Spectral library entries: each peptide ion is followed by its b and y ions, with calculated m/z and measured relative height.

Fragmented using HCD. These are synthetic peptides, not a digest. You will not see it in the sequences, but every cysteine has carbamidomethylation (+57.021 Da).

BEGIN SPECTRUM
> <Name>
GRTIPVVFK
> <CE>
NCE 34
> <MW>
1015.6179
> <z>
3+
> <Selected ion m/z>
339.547
#m/z RA ion
147.113 56 y1
197.128 50 y3(2+)
214.130 39 b2
214.634 1 b4(2+)
263.161 11 b5(2+)
294.181 94 y2
295.189 25 y5(2+)
315.178 71 b3
393.250 40 y3
428.262 100 b4
492.318 20 y4
525.314 1 b5
589.371 11 y5
624.383 5 b6
END SPECTRUM

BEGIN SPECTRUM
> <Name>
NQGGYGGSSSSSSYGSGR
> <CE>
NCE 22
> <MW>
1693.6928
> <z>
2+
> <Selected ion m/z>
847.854
#m/z RA ion
175.119 4 y1
232.140 17 y2
243.109 92 b2
300.130 19 b3
319.172 12 y3
357.152 28 b4
376.194 48 y4
520.215 41 b5
539.257 21 y5
577.237 15 b6
588.250 1 y13(2+)
626.289 23 y6
634.258 8 b7
669.781 4 y14(2+)
698.292 5 y15(2+)
713.321 24 y7
721.290 10 b8
726.803 57 y16(2+)
790.832 39 y17(2+)
800.353 30 y8
808.322 8 b9
887.385 31 y9
895.354 6 b10
974.417 39 y10
982.386 7 b11
1061.449 24 y11
1069.418 4 b12
1118.471 37 y12
1175.492 100 y13
1319.513 8 b14
1338.556 25 y14
1376.535 4 b15
1395.577 22 y15
1452.599 83 y16
1463.567 4 b16
1520.588 2 b17
END SPECTRUM

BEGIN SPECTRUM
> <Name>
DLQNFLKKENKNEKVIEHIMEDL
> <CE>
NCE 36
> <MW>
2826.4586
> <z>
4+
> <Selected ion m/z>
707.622
#m/z RA ion
132.102 100 y1
229.118 67 b2
247.129 70 y2
357.177 22 b3
376.171 8 y3
471.220 12 b4
507.212 9 y4
558.806 4 b9(2+)
610.335 8 b15(3+)
615.828 4 b10(2+)
618.288 14 b5
620.296 5 y5
678.347 6 y11(2+)
679.875 15 b11(2+)
736.731 90 b18(3+)
737.400 62 y18(3+)
757.355 7 y6
774.425 29 b19(3+)
818.105 37 b20(3+)
824.437 17 y20(3+)
861.120 11 b21(3+)
865.465 11 b14(2+)
867.123 7 y21(3+)
899.462 23 b22(3+)
914.999 8 b15(2+)
971.541 6 b16(2+)
985.007 7 y16(2+)
1049.054 10 y17(2+)
1098.550 7 y9
1104.592 21 b18(2+)
1105.596 11 y18(2+)
END SPECTRUM

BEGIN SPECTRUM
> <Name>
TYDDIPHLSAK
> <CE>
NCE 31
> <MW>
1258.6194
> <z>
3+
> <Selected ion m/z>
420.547
#m/z RA ion
147.113 14 y1
218.150 4 y2
265.118 6 b2
278.166 4 y5(2+)
305.182 7 y3
326.692 29 y6(2+)
383.235 9 y7(2+)
418.266 17 y4
440.748 2 y8(2+)
498.261 13 y9(2+)
555.325 13 y5
579.793 4 y10(2+)
652.378 100 y6
765.462 4 y7
880.489 6 y8
995.516 6 y9
END SPECTRUM

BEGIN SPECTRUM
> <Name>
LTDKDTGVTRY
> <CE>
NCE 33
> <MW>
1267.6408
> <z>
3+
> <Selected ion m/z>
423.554
#m/z RA ion
182.081 23 y1
215.139 5 b2
338.182 6 y2
439.230 57 y3
470.248 28 y8(2+)
527.762 14 y9(2+)
538.298 18 y4
578.286 26 y10(2+)
595.320 53 y5
696.367 79 y6
731.357 7 b7
811.394 100 y7
939.489 10 y8
1054.516 2 y9
END SPECTRUM